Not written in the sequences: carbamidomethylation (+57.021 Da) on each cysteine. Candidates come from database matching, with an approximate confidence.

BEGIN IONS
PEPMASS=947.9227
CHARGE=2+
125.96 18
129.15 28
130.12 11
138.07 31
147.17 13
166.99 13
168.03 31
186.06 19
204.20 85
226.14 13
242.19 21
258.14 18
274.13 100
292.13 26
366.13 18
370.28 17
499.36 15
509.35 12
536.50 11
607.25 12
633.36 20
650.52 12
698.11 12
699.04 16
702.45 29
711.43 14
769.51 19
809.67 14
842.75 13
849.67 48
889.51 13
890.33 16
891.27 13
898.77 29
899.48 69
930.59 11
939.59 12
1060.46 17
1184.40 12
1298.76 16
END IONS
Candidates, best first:
1. LQQEPDGAGAKS[+79.9663]PTCQK	very high
PTMs: phosphorylation on S12
Calculated mass: 1893.8292 Da
Backbone bonds with an ion: 8 of 16
Source protein: Diacylglycerol kinase zeta (DGKZ, Q13574)
Protein positions: 694-710
Observed mass: 1893.831 Da
Labelled peaks:
- y1, 147.17
- y4, 536.50
- y5, 633.36
- y12++, 650.52
- y13++, 699.04
- b2, 242.19
- b3, 370.28
- b4, 499.36
- b6, 711.43
- y1-H2O, 129.15
- y2-NH3, 258.14
- y6-H3PO4, 702.45
- y13-H3PO4, 1298.76
- y16-H3PO4++, 842.75

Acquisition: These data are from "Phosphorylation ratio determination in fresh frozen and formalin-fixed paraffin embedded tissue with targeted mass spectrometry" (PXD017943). Sample origin: Homo sapiens. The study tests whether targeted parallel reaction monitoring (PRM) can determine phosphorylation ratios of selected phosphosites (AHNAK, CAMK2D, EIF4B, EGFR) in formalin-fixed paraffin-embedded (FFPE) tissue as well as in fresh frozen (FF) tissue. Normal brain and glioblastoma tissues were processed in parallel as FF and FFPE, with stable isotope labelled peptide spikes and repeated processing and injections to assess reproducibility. Experimental condition: material: fresh frozen brain tissue; clinical group: normal brain. Data acquired on Orbitrap Fusion Lumos. Fragment m/z values are accurate only to about 0.5.